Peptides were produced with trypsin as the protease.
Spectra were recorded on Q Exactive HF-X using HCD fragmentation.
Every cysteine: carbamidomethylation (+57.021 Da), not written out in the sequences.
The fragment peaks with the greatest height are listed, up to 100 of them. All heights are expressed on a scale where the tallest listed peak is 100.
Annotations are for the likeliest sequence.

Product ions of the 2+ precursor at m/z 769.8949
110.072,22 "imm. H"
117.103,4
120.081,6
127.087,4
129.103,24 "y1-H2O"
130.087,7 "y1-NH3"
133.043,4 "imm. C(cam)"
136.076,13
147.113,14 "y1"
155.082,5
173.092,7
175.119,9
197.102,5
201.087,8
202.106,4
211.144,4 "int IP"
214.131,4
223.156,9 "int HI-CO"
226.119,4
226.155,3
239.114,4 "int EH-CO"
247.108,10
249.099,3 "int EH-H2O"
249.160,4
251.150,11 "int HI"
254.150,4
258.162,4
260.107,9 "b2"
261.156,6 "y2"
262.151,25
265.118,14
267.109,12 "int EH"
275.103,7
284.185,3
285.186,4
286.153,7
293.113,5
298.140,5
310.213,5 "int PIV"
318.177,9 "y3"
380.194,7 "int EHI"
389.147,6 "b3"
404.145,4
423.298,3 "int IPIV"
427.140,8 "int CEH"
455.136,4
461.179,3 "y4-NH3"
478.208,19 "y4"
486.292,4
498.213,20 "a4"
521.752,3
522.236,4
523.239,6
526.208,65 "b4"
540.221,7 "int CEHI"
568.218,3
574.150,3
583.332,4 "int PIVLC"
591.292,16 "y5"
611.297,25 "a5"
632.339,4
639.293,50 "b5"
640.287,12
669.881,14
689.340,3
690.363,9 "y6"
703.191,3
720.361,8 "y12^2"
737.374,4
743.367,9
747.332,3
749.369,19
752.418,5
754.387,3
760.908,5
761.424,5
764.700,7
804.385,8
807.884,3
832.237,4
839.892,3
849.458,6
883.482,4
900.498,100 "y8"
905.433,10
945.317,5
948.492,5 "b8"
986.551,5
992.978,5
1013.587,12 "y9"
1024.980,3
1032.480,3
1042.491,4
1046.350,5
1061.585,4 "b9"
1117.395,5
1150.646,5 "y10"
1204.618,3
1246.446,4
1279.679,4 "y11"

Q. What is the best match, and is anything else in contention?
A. VCEHIPIVLCGNK (almost certain)
Another precursor seems to contribute: GRPLFAFSSM(ox)SAHTGDLAADSR [z=3] - y1 175.119, b2 214.131, y2 262.151, y6 632.339, y8 804.385, y9 905.433, y10 1042.491